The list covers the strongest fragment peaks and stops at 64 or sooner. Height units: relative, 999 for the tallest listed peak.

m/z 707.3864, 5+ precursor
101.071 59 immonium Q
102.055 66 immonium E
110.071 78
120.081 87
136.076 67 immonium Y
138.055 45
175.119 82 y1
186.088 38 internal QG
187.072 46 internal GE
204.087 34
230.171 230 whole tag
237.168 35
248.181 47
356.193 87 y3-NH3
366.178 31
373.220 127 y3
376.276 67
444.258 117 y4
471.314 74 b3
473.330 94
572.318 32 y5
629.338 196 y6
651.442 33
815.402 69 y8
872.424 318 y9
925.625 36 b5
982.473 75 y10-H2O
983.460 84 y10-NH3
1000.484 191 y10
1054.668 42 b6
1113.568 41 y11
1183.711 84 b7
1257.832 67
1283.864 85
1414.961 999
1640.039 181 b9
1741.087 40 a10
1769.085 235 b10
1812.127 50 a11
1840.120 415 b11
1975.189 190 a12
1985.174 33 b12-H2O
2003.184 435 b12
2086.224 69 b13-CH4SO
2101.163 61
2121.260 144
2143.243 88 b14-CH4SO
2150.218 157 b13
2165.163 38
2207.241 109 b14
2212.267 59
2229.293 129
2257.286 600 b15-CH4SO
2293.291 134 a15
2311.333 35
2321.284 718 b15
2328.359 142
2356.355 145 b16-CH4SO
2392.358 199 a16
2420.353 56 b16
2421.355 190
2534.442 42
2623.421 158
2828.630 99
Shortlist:
1) (tmt)-AGIPK(tmt)EEVK(tmt)EAYM(ox)GNVLQGGEGQAPTR | very high
PTMs: a TMT 6/10/11-plex tag on the N-terminus, a TMT 6/10/11-plex tag on K5, a TMT 6/10/11-plex tag on K9 and oxidation on M13 | Formula: C145[13C]12H257N38[15N]3O48S | Precursor mass error: -0.2 ppm | Explained intensity: 68% | Bond coverage: 20 of 26 | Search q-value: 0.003 | Protein: Acetyl-CoA acetyltransferase, mitochondrial (ACAT1, P24752) | Observed mass: 3531.896 Da | Order taken from the database: A1-I3, P4-K5, V8-K9, G20-E21, P25-T26

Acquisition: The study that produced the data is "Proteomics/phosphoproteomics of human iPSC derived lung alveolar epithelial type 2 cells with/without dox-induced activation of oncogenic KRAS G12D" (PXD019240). Source organism: Homo sapiens. Cleavage enzyme: trypsin. Instrument = Q Exactive HF-X. Multiply charged fragments may be listed at their singly charged m/z, since the data were charge-deconvoluted.